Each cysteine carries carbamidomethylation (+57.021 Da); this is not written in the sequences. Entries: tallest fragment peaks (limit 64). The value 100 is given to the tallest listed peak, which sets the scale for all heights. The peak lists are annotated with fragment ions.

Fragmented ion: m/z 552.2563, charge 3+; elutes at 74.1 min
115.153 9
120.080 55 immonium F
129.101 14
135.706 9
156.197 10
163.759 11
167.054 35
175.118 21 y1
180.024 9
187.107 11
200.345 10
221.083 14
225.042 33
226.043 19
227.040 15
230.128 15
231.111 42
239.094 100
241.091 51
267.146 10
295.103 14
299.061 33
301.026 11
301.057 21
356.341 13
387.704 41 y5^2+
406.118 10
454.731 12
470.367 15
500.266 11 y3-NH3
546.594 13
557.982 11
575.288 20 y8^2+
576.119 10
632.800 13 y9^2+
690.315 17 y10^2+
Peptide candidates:
1) QFDDFLDQEWRR | 90%
Mods: none | Formula: C74H103N21O23 | Calculated monoisotopic mass: 1653.7536 Da | Mass error: -3.9 ppm | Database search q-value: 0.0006 | Organism: Nitrospira moscoviensis | Neutral mass: 1653.747 Da

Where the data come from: The biological material was derived from Nitrospira moscoviensis. Digestion was done with trypsin. Instrument = Q Exactive.